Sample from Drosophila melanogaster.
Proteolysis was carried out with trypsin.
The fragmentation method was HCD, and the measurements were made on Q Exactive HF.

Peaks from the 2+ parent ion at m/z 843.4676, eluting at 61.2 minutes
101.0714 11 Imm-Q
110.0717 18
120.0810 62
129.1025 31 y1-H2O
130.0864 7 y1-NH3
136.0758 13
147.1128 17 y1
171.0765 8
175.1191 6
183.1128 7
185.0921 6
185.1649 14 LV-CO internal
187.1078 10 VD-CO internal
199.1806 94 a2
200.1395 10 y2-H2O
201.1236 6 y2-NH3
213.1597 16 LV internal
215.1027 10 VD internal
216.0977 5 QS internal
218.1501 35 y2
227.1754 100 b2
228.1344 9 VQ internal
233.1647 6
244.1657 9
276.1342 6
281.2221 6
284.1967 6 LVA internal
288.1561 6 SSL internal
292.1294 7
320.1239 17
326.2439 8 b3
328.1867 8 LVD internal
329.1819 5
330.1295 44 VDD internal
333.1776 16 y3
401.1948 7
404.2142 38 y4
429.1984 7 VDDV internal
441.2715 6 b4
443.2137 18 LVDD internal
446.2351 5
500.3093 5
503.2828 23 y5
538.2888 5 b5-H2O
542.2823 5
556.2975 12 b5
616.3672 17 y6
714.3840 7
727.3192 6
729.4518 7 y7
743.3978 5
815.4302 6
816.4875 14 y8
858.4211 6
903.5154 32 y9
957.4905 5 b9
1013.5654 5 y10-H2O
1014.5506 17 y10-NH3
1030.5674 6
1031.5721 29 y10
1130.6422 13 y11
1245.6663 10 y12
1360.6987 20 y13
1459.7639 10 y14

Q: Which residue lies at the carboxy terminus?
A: Lysine (K).

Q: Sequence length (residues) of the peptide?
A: 16 residues long.

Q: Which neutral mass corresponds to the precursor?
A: Computed: 1684.921 Da. Method: (m/z − 1.00728) × 2.

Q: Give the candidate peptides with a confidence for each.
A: LLVDDVQSSLLVADAK (0.99)

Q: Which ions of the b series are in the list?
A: b2, b3, b4, b5 and b9.

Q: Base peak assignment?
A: The annotation at m/z 227.1754 is b2, which stands for the first 2 residues (LL), charge 1+.

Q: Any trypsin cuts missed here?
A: Count: 0.